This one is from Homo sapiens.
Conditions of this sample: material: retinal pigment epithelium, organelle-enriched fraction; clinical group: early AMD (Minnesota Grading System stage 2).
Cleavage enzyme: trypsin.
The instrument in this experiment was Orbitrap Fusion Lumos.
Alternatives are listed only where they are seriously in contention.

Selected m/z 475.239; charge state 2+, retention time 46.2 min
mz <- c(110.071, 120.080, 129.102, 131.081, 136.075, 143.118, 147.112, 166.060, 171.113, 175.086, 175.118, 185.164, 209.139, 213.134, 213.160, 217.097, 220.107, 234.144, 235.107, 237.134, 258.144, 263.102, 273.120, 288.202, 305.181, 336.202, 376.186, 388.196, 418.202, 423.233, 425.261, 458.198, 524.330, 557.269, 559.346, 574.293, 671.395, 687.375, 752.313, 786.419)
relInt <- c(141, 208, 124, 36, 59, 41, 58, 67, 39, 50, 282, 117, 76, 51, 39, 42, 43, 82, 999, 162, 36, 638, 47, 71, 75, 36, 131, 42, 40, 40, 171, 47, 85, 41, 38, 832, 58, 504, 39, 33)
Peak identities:
ion	m/z
y1+ +R	175.118
y3+ +QD	418.202
y5+ +VG	574.293
y6+ +L	687.375
b2+ +DF	263.102
b3+ +L	376.186
y2-NH3+	273.120
y4-NH3+	458.198
y5-NH3+	557.269
a2+	235.107
int. LV-CO	185.164
int. LV	213.160
imm(F)	120.080
Match: DFLVGQDR
Confidence in the match: 98%
PTMs: none; Elemental formula: C41H64N12O14; Bond coverage: 4 of 7; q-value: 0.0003; Source protein: LRP chaperone MESD (MESD, Q14696); Location: 172-179; Taxon: Homo sapiens; Residues whose order the peaks leave open: D1-F2, V4-G5, Q6-D7